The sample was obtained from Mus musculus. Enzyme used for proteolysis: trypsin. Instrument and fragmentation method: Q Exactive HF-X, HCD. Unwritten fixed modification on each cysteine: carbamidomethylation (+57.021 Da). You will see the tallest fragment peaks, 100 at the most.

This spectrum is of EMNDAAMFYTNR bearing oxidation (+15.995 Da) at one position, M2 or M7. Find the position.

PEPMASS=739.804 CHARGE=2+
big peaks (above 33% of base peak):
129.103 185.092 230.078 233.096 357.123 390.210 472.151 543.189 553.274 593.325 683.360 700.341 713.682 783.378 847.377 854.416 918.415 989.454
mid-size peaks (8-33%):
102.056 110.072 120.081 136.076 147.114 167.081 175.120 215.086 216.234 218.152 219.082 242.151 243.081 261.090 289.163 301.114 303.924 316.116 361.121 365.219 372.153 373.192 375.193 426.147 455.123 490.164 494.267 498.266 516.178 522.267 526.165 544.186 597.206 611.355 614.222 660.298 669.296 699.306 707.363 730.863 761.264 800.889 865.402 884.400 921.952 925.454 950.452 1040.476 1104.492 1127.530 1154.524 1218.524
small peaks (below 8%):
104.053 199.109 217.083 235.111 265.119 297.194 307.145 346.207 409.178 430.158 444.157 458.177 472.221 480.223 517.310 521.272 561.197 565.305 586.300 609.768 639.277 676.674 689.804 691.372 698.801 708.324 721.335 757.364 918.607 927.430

EMNDAAM(+15.99)FYTNR, with M7 as the site. The evidence from y6 at 847.377, y7 at 918.415 and y8 at 989.454 fits M7 and not M2.

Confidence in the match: very high, 99%
Fragment assignments:
ion	m/z
a1	102.056
M immonium	104.053
F immonium	120.081
Y immonium	136.076
y1	175.120
AM(+15.99) internal	219.082
ND internal	230.078
a2	233.096
b2-H2O	243.081
b2	261.090
YT internal	265.119
y2	289.163
NDA internal	301.114
b3-H2O	357.123
MND internal	361.121
NDAA internal	372.153
y3	390.210
M(+15.99)FY internal	458.177
b4-H2O	472.151
b4	490.164
b5-H2O	543.189
y4	553.274
b5	561.197
y10(2+)	609.768
b6-H2O	614.222
y5	700.341
b7-H2O	761.264
y6-CH4SO	783.378
y6	847.377
y7-CH4SO	854.416
y7	918.415
y8-CH4SO	925.454
y8	989.454
y9-CH4SO	1040.476
y9	1104.492
y10-CH4SO	1154.524
y10	1218.524